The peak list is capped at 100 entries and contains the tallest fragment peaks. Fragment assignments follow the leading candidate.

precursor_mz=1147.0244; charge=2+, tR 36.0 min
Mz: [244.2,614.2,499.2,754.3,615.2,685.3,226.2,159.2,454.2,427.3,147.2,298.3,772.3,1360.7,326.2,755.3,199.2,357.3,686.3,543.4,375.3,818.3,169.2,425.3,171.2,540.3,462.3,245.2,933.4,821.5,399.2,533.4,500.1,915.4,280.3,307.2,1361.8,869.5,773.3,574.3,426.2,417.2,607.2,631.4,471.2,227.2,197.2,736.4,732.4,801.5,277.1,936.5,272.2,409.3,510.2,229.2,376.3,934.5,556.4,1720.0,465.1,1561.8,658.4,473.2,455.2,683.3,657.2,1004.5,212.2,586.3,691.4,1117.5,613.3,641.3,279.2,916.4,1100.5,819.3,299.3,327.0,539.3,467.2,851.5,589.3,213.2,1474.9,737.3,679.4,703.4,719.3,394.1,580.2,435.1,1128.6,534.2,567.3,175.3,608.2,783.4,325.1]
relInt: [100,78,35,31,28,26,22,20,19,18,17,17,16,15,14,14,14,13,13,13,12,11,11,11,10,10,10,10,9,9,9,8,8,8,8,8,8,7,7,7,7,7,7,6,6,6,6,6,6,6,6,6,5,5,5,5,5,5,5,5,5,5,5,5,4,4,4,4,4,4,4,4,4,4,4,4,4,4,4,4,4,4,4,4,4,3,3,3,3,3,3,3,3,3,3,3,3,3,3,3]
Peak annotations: {"147.2": "y1 +K", "244.2": "y2 +P", "357.3": "y3 +L", "543.4": "y4 +W", "658.4": "y5 +D", "821.5": "y6 +Y", "936.5": "y7 +D", "1360.7": "y11", "1561.8": "y13 +SN", "199.2": "b2 +TP", "298.3": "b3 +V", "427.3": "b4 +E", "574.3": "b5 +M[+15.9949]", "631.4": "b6 +G", "732.4": "b7 +T", "933.4": "b9 +SN", "226.2": "y2-H2O", "280.3": "b3-H2O", "409.3": "b4-H2O", "556.4": "b5-H2O", "613.3": "b6-H2O", "801.5": "b8-H2O", "915.4": "b9-H2O", "171.2": "a2", "399.2": "a4", "159.2": "immonium W", "934.5": "b9 M+1", "1361.8": "y11 M+1"}
Peptide call: TPVEM[+15.9949]GTSNPNNVDYDWLPK
Assignment confidence: near certain, 99%
Modified residues: oxidation on M5
Elemental formula: C100H149N25O35S
Mass error: -1.1 ppm
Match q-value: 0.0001
Protein: Translocon-associated protein subunit alpha (LOC551353, A0A7M7RAK6)
Taxon: Apis mellifera

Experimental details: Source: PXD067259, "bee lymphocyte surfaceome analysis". Sampled organism(s): Apis mellifera. Sample details: material: hemocytes; extract: cell-surface tryptic shaving peptides. Digestion was done with trypsin. Measured on Orbitrap Exploris 240 (HCD). MS2 resolution: low (0.5 m/z tolerance).